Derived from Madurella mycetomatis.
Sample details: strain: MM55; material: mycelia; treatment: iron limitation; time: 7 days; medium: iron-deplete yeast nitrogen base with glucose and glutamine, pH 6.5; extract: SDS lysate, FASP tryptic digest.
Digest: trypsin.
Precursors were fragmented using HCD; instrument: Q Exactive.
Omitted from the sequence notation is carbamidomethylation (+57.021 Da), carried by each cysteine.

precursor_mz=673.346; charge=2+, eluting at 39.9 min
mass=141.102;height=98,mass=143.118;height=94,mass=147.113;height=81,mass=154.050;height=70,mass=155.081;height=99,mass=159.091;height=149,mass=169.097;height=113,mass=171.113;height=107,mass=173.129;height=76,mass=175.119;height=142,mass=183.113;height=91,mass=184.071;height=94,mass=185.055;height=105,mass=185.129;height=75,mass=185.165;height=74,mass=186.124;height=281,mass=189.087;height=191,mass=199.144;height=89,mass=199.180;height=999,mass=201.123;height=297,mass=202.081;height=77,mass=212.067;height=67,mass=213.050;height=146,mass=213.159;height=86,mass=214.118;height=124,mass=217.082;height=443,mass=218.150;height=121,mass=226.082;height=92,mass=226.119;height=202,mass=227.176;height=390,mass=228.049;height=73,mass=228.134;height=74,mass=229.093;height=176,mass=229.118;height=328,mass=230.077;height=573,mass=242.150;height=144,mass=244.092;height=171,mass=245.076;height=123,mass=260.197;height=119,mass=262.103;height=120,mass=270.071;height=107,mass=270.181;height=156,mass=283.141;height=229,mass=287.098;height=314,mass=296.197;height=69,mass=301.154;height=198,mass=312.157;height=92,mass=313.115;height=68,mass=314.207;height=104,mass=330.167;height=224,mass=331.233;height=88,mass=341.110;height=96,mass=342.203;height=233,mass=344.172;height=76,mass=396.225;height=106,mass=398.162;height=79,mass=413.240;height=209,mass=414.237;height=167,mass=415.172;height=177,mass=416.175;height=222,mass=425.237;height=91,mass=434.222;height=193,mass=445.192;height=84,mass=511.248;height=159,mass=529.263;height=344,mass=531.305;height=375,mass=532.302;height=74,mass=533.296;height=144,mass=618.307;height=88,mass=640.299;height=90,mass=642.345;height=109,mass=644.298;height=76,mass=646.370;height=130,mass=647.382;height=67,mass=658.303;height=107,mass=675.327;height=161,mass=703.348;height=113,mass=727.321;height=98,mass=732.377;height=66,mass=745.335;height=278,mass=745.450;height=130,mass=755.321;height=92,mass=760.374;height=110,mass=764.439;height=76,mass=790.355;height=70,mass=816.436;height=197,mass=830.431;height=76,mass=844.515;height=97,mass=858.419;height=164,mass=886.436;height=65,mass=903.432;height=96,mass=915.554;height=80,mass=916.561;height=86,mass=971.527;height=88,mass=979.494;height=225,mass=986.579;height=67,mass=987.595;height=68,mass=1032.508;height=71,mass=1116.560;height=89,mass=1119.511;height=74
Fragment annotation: y2+ (262.103); y5+ (618.307); y6+ (675.327); y7+ (790.355); y8+ (903.432); y10+ (1119.511); b2+ (227.176); b3+ (314.207); y2-H2O+ (244.092); y2-NH3+ (245.076); y6-NH3+ (658.303); b3-H2O+ (296.197); b4-H2O+ (425.237); a2+ (199.180)
Assignment: LLSELDGKDINE 95%
Modifications: none
Chemical formula: C57H96N14O23
Matched intensity: 18%
Cleavages seen: 7 of 11
Source protein: 60S acidic ribosomal protein P2 (MMYC01_206726, A0A175W089)
Location: 42-53
Precursor neutral mass: 1344.677 Da
Peptide ends: one end was not made by the enzyme
Residues whose order the peaks leave open: K8-I10, N11-E12